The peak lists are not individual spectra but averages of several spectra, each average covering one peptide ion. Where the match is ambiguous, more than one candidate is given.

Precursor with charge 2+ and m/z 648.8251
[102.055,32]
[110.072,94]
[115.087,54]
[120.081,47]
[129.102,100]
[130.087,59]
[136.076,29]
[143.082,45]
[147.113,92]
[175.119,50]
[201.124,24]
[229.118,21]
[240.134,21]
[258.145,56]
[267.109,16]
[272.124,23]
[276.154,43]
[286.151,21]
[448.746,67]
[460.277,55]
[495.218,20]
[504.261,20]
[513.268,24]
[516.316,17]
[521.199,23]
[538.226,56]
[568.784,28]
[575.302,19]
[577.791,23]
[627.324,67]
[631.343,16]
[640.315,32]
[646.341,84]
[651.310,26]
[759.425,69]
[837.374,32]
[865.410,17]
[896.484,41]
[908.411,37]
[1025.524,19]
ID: [Carbamyl]-VEEHIADALEK (99%)
Elemental formula: C55H89N15O21; Calculated mass: 1295.6357 Da; Cleavages seen: 10 of 10
Annotation: 102.055 (imm E), 110.072 (imm H), 115.087 (a1), 129.102 (y1-H2O), 130.087 (y1-NH3), 143.082 (b1), 147.113 (y1), 258.145 (y2-H2O), 267.109 (internal-EH), 272.124 (b2), 276.154 (y2), 448.746 (y8++), 460.277 (y4), 504.261 (y9-H2O++), 513.268 (y9++), 538.226 (b4), 568.784 (y10-H2O++), 575.302 (y5), 577.791 (y10++), 640.315 (p-NH3++), 646.341 (y6), 651.310 (b5), 759.425 (y7), 837.374 (b7), 896.484 (y8), 908.411 (b8), 1025.524 (y9)

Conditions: The sample was prepared from Escherichia coli. These are HCD spectra.